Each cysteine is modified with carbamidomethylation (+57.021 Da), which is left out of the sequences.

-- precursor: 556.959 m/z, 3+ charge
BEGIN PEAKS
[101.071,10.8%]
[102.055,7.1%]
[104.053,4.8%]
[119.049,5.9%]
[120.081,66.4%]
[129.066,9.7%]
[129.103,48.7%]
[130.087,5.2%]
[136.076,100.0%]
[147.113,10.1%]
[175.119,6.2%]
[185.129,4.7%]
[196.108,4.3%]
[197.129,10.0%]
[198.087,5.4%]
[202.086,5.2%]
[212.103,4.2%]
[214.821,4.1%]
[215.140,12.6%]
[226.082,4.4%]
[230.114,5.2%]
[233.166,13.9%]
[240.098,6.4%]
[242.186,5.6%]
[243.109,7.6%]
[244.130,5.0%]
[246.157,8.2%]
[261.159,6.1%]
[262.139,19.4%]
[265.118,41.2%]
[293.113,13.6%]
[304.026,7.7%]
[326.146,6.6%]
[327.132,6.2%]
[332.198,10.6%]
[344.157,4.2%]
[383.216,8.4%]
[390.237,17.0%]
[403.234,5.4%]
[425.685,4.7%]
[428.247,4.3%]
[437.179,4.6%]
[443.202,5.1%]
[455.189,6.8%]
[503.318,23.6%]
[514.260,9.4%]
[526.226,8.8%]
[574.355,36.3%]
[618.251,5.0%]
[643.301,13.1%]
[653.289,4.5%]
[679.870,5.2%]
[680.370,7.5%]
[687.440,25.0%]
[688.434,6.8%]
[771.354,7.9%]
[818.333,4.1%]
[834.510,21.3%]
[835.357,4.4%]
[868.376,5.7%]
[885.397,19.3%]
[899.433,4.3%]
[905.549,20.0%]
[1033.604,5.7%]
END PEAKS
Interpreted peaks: [(147.113, "y1"), (262.139, "y2"), (390.237, "y3"), (503.318, "y4"), (574.355, "y5"), (687.440, "y6"), (834.510, "y7"), (905.549, "y8"), (1033.604, "y9"), (293.113, "b2"), (835.357, "b7"), (129.103, "y1-H2O"), (130.087, "y1-NH3"), (244.130, "y2-H2O"), (679.870, "y12-H2O^2"), (680.370, "y12-NH3^2"), (618.251, "b5-H2O"), (818.333, "b7-NH3"), (265.118, "a2"), (185.129, "int LA"), (212.103, "int TQ-H2O"), (230.114, "int TQ"), (233.166, "int FL-CO"), (242.186, "int LK"), (243.109, "int QN"), (261.159, "int FL"), (326.146, "int QNT-H2O"), (332.198, "int AFL"), (344.157, "int QNT"), (403.234, "int AFLA"), (101.071, "imm. Q"), (102.055, "imm. E"), (120.081, "imm. F"), (136.076, "imm. Y")]
Best candidate: YEQNTQAFLALKDK (prob. 99%)
Calculated monoisotopic mass: 1667.8519 Da | Bonds covered: 10 of 13 | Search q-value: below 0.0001 | Observed mass: 1667.855 Da | Residues the ladder does not order: Y1-E2, Q3-T5

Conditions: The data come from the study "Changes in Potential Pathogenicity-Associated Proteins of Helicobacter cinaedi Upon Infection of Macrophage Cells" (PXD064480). Species sampled: Helicobacter cinaedi CCUG 18818 = ATCC BAA-847. Sample conditions: strain: ATCC BAA-847. Digested with trypsin. MS instrument: Q Exactive HF.